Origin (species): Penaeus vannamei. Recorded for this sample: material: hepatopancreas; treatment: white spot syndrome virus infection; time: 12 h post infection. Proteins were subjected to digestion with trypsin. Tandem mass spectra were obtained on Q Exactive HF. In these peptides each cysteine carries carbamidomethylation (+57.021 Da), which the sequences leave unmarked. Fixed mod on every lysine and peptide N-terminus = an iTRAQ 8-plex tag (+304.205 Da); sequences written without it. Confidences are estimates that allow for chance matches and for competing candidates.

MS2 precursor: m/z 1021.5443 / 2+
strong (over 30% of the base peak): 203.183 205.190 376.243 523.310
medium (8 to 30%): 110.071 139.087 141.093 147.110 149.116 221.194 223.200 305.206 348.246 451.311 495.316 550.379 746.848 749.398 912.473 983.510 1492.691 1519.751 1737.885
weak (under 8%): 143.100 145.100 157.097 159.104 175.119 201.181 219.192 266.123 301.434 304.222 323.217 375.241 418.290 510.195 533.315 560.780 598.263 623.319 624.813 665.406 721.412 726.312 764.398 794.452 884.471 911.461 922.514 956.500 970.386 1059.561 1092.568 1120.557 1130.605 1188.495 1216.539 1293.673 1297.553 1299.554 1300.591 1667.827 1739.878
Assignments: 451.311 y1+ | 550.379 y2+ | 665.406 y3+ | 794.452 y4+ | 922.514 y5+ | 1059.561 y6+ | 1130.605 y7+ | 1293.673 y8+ | 1519.751 y10+ | 376.243 b1+ | 523.310 b2+ | 749.398 b4+ | 912.473 b5+ | 983.510 b6+ | 1120.557 b7+ | 560.780 b7++ | 624.813 b8++ | 1492.691 b10+ | 746.848 b10++ | 348.246 a1+ | 495.316 a2+ | 721.412 a4+ | 884.471 a5+ | 1092.568 a7+ | 266.123 internal HQ | 726.312 internal PEYAHQ | 110.071 imm. H
Possible peptides:
* AFPEYAHQEDVK - firm
Monoisotopic mass: 2041.0730 Da; Explained intensity: 52%; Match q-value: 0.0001